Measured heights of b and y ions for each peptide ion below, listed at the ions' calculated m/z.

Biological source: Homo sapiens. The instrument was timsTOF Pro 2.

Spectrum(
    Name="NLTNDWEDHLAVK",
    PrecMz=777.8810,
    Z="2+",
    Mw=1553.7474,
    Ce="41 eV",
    mz_values=[246.18,430.30,558.25,567.36,682.39,744.33,811.43,997.51,1112.54,1226.58,1309.58,1327.63],
    intensity_values=[815,999,348,690,565,401,736,513,545,579,138,125],
    ann=["y2","y4","b5","y5","y6","b6","y7","y8","y9","y10","b11","y11"]
)

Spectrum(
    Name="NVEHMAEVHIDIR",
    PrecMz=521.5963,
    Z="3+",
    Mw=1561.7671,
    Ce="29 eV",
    mz_values=[288.20,403.23,476.76,610.81,653.37,675.34,752.44,881.48,910.41,952.52,1083.56],
    intensity_values=[243,205,866,999,307,645,123,487,414,256,155],
    ann=["y2","y3","y8^2","y10^2","y5","y11^2","y6","y7","b8","y8","y9"]
)

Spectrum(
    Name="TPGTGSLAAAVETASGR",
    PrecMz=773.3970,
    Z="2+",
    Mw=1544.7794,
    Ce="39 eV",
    mz_values=[357.18,414.20,491.26,501.23,614.31,620.30,685.35,756.39,790.41,827.43,861.44,926.49,932.48,1045.56,1055.54,1132.60,1189.62,1347.69],
    intensity_values=[739,579,999,610,839,930,305,618,420,656,808,305,938,999,732,480,633,320],
    ann=["b4","b5","y5","b6","b7","y6","b8","b9","y8","b10","y9","b11","y10","y11","b12","y12","y13","y15"]
)

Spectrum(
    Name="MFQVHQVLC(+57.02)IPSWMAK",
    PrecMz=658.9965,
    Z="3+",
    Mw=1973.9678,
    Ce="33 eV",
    mz_values=[360.18,386.18,407.17,535.27,622.30,643.30,719.35,771.36,832.44,848.94,870.43,922.47,983.51,992.47,1105.55,1143.54],
    intensity_values=[408,418,353,268,999,307,522,287,209,598,281,343,206,271,242,183],
    ann=["y6^2","b6^2","b3","y4","y5","b5","y6","b6","y7","y14^2","b7","y15^2","b8","y8","y9","b9"]
)